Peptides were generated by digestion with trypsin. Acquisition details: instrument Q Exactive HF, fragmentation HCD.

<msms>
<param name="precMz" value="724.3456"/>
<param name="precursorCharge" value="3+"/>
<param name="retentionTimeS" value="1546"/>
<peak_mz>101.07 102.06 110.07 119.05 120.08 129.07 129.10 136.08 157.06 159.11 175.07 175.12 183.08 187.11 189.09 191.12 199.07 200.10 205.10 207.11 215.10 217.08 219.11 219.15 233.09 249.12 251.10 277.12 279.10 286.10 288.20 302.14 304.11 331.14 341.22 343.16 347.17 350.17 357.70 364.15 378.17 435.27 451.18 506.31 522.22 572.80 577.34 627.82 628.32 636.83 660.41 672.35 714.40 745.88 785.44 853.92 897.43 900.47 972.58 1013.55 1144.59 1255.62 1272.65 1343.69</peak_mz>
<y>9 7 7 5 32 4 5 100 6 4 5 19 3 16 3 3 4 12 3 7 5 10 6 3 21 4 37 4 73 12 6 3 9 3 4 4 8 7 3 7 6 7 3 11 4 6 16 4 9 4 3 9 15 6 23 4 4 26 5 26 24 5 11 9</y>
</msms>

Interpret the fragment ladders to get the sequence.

Precursor: m/z 724.3456; charge: 3+; neutral mass: 2170.015 Da.

The y series goes from the C-terminus, and its starting value is water plus a proton (19.018):
y1 175.12: +156.10 = R
y2 288.20: +113.08 = L/I
y3 435.27: +147.07 = F
y4 506.31: +71.04 = A
y5 577.34: +71.03 = A
y6 714.40: +137.06 = H
y7 785.44: +71.04 = A
y8 900.47: +115.03 = D
y9 1013.55: +113.08 = L/I
y10 1144.59: +131.04 = M
y11 1272.65: +128.06 = Q
y12 1343.69: +71.04 = A
Gap from the last y ion to MH+: 827.33 = an unassigned stretch

b ladder from the N-terminus, baseline proton = 1.007:
b2 279.10: +278.09 = tentatively D + Y, or F + M, or M + M(+15.99), order unknown
b3 378.17: +99.07 = V

Between the cleavages of b 378.17 and y 1343.69, by the precursor mass: 450.17 = an unassigned stretch

These singly charged ions give only part of the sequence: [gap 278.09]V[gap 450.17]AQMLDAHAAFLR. L is written for L/I.

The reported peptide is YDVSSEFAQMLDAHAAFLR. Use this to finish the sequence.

278.09 = YD (calculated 278.090)
450.17 = SSEF (calculated 450.175)
Its calculated mass is 2170.015 Da, and the precursor gives 2170.015.

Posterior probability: 0.99
Ion assignments: imm(Q) at 101.07, imm(E) at 102.06, imm(H) at 110.07, imm(F) at 120.08, imm(Y) at 136.08, internal-SS-H2O at 157.06, internal-VS-CO at 159.11, internal-SS at 175.07, y1+ at 175.12, internal-VS at 187.11, internal-SE-CO at 189.09, internal-FA-CO at 191.12, internal-SE-H2O at 199.07, internal-AQ at 200.10, internal-DV at 215.10, internal-SE at 217.08, internal-FA at 219.11, internal-EF-CO at 249.12, a2+ at 251.10, internal-EF at 277.12, b2+ at 279.10, internal-SSE-H2O at 286.10, y2+ at 288.20, internal-DVS at 302.14, internal-SSE at 304.11, internal-AQM at 331.14, internal-FAQ at 347.17, a3+ at 350.17, y6++ at 357.70, internal-SEF at 364.15, b3+ at 378.17, y3+ at 435.27, internal-SSEF at 451.18, y4+ at 506.31, y10++ at 572.80, y5+ at 577.34, y11-H2O++ at 627.82, y11-NH3++ at 628.32, y11++ at 636.83, y12++ at 672.35, y6+ at 714.40, y13++ at 745.88, y7+ at 785.44, y15++ at 853.92, y16++ at 897.43, y8+ at 900.47, y9+ at 1013.55, y10+ at 1144.59, y11-NH3+ at 1255.62, y11+ at 1272.65, y12+ at 1343.69